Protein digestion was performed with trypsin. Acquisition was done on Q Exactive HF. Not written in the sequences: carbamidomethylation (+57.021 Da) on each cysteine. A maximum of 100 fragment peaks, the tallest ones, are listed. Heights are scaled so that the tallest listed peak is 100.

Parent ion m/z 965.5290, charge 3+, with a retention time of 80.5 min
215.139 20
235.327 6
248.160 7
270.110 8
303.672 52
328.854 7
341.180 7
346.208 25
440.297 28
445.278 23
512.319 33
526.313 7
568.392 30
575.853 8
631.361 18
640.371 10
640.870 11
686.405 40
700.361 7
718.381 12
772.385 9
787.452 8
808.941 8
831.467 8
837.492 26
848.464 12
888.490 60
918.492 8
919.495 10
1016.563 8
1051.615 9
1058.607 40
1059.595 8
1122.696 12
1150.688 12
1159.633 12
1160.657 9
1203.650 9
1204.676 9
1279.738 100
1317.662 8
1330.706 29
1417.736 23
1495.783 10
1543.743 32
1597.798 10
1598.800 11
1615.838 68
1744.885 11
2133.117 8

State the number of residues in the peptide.
Number of residues: 29.

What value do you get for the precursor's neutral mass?
It comes to 2893.565 Da, via (m/z − 1.00728) × 3.

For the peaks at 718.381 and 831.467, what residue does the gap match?
Spacing 113.086 -> leucine or isoleucine (L/I), residue mass 113.084.

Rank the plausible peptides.
RGLIKPGDTIVEPTSGNTGIGLSWVGAAK (prob. 99%)

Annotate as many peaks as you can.
  215.139 internal-TI
  270.110 internal-PGD
  346.208 y4
  440.297 b4
  445.278 y5
  526.313 b10^2+
  568.392 b5
  575.853 b11^2+
  631.361 y6
  640.371 b12^2+
  640.870 b12^2+ isotope
  700.361 y15-H2O^2+
  718.381 y7
  831.467 y8
  837.492 b8
  888.490 y9
  1051.615 b10
  1058.607 y11
  1122.696 a11
  1150.688 b11
  1159.633 y12
  1279.738 b12
  1330.706 y14
  1417.736 y15
  1598.800 y17-NH3
  1615.838 y17
  1744.885 y18

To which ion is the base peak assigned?
At m/z 1279.738 the ion is b12, which denotes the first 12 residues (RGLIKPGDTIVE), charge 1+.

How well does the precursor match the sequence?
Referenced to the computed m/z of 965.5293, the error is -0.3 ppm.

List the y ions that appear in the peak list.
y4, y5, y6, y7, y8, y9, y11, y12, y14, y15, y17 and y18.